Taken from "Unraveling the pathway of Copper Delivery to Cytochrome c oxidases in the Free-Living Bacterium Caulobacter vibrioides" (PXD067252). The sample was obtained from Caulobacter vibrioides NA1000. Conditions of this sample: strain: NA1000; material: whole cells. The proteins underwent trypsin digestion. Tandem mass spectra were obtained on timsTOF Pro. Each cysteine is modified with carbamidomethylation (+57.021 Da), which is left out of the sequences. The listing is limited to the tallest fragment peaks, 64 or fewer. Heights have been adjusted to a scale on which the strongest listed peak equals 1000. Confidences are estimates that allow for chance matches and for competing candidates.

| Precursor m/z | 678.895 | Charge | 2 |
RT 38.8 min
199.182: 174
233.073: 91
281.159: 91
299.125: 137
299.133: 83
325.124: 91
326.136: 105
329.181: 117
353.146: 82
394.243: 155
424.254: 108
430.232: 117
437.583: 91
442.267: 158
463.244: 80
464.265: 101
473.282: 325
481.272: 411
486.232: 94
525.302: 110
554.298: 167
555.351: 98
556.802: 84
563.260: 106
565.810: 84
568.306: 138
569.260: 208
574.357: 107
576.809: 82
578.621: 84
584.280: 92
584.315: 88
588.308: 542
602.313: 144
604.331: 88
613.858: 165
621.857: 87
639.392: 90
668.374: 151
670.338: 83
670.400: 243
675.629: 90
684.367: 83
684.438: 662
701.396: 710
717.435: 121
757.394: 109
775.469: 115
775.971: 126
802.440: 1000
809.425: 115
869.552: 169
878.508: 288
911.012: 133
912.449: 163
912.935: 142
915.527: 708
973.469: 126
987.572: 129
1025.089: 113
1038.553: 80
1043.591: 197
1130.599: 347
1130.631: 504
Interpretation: ILSGALTLDGGALR
P(correct): 0.99
Monoisotopic mass: 1355.7773 Da | Explained intensity: 41% | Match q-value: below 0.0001 | Protein: FtsZ-localized protein C (fzlC, A0A0H3C3S1) | Protein positions: 73-86 | Order not fixed by the main ion series: G4-A5, G10-R14
Matched peaks:
mz,ion
199.182,a2
329.181,internal LSGA
424.254,b5-H2O
442.267,b5
473.282,y5
555.351,b6
556.802,y12-H2O(2+)
565.810,y12(2+)
588.308,y6
684.367,y7-NH3
701.396,y7
802.440,y8
915.527,y9
1043.591,y11
1130.631,y12